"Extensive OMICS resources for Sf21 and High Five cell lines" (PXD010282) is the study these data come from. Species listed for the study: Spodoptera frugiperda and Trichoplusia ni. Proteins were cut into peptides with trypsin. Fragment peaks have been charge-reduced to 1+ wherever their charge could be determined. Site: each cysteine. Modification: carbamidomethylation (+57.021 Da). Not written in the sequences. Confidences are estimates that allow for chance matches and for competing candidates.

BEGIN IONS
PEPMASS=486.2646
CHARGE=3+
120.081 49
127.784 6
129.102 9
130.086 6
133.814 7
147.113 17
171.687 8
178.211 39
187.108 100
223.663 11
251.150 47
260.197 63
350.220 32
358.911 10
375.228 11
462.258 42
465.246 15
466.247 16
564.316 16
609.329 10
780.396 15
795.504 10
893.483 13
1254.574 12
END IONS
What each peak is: {"y1+ +K": 147.113, "y2+ +L": 260.197, "y3+ +N[Deamidated]": 375.228, "y4+ +S": 462.258, "y5+ +F": 609.329, "y7+ +GN": 780.396, "y8+ +L": 893.483, "b4+": 465.246, "b5+ +V": 564.316, "y1-H2O+": 129.102, "y1-NH3+": 130.086, "a2+": 187.108, "internal IH": 251.150, "internal VIH": 350.220, "imm(F)": 120.081}
Match: DVIHVLGNFSN[Deamidated]LK [confident]
PTMs: deamidation on N11
Theoretical neutral mass: 1455.7722 Da
Matched intensity: 79%
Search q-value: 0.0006
Observed mass: 1455.772 Da